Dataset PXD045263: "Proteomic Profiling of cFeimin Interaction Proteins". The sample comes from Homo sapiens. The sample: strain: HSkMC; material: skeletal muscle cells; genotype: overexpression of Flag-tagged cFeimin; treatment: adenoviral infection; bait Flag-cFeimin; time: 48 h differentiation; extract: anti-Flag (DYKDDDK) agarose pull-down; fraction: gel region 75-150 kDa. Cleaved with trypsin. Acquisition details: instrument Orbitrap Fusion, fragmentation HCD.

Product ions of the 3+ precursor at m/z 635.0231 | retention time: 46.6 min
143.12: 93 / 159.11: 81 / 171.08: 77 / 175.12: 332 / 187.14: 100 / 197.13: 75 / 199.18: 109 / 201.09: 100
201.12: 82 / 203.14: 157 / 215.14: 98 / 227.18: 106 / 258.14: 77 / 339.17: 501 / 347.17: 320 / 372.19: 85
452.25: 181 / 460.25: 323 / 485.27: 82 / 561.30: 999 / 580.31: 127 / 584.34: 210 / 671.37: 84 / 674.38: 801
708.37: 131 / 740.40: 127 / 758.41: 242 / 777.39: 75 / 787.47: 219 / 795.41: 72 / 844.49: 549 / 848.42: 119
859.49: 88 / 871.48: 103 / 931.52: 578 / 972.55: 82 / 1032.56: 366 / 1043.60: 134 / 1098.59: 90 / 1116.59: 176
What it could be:
  AGKDLVSSLTSGLLTIGDR - 99%
Elemental formula: C81H143N23O29
Monoisotopic mass: 1902.0422 Da
From protein: ATP-citrate synthase (ACLY, P53396)
Location: 916-934
Matched peaks:
175.12,y1
187.14,LT-CO internal
197.13,LT-H2O internal
199.18,LL-CO internal
201.12,SL internal
215.14,LT internal
227.18,LL internal
258.14,SGL internal
347.17,y3
372.19,b4
460.25,y4
485.27,b5
561.30,y5
584.34,b6
671.37,b7
674.38,y6
740.40,b8-H2O
758.41,b8
787.47,y7
844.49,y8
871.48,b9
931.52,y9
1032.56,y10
1116.59,b12